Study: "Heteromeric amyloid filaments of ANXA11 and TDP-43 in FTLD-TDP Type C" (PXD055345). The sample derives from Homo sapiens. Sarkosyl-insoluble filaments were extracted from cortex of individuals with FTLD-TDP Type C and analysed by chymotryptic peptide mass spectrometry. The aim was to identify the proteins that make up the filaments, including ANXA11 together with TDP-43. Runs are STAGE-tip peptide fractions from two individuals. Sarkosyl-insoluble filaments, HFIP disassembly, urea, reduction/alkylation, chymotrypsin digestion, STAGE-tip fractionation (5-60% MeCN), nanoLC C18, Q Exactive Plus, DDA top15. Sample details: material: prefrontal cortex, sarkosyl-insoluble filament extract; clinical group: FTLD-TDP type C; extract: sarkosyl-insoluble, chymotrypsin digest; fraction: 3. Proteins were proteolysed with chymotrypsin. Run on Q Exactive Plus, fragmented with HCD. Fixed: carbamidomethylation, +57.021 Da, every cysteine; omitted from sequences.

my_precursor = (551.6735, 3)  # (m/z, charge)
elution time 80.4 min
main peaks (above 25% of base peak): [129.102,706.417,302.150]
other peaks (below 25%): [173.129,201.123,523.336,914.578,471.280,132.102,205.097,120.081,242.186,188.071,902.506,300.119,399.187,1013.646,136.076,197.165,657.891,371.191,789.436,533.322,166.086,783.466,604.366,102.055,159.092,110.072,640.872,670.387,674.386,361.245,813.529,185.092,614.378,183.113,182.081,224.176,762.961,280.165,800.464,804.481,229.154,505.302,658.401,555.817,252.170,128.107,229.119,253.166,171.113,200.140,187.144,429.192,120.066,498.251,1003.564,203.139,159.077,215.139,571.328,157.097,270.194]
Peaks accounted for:
y1 132.102
b2-H2O 224.176
b2 242.186
internal-PSD 300.119
internal-PSDV 399.187
y14+++ 471.280
y12++ 614.378
y13++ 657.891
y14++ 706.417
y15++ 762.961
y8 813.529
y9 914.578
y10 1013.646
Peptide call: KLPSDVVTAVRGKGLL
Confidence: 0.99
Molecular formula: C74H133N21O21; Monoisotopic mass: 1651.9985 Da; Error: +0.1 ppm; Share of listed intensity explained: 27%; Backbone bonds with an ion: 8 of 15; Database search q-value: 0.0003; Taxon: Homo sapiens; Measured neutral mass: 1651.999 Da; Specificity: one end was not made by the enzyme; Order not shown by the fragments: D5-V6, A9-L15